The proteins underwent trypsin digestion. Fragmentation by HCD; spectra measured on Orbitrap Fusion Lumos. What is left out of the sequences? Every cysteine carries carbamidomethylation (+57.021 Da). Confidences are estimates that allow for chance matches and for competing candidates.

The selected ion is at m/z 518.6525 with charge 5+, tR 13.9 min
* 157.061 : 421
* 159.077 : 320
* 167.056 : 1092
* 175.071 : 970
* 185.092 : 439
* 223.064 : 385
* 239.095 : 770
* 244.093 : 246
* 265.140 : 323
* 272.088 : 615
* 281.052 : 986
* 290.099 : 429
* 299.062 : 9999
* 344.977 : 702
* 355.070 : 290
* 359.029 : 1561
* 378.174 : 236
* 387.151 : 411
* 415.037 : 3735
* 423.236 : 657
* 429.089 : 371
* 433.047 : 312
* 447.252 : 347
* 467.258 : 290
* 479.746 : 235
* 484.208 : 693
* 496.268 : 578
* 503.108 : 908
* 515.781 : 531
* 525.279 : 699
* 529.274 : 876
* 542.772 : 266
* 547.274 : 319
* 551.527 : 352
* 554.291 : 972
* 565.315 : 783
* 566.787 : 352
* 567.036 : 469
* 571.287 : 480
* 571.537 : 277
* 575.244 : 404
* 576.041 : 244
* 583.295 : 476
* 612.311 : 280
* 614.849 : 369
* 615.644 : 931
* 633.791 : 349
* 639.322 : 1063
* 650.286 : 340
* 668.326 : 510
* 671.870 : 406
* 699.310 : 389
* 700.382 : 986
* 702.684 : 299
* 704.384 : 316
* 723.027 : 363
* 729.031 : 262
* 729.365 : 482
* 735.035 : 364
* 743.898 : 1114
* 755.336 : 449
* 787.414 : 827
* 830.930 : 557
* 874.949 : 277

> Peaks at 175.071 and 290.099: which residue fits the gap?
The peaks are 115.028 apart, matching aspartate (D) with residue mass 115.027.

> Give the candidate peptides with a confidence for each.
SSDPPPSSSSSSSGNVVHHVKPAGER (99%)

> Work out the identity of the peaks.
529.274 y5+, 265.140 y5++, 447.252 y8++, 515.781 y9++, 565.315 y10++, 614.849 y11++, 671.870 y12++, 700.382 y13++, 467.258 y13+++, 743.898 y14++, 496.268 y14+++, 787.414 y15++, 525.279 y15+++, 830.930 y16++, 554.291 y16+++, 583.295 y17+++, 612.311 y18+++, 702.684 y21+++, 735.035 y22+++, 175.071 b2+, 290.099 b3+, 387.151 b4+, 484.208 b5+, 157.061 b2-H2O+, 272.088 b3-H2O+

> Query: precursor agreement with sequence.
The theoretical value, m/z 518.6516, yields a relative error of +1.8 ppm.

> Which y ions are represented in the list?
y5, y8, y9, y10, y11, y12, y13, y14, y15, y16, y17, y18, y21 and y22.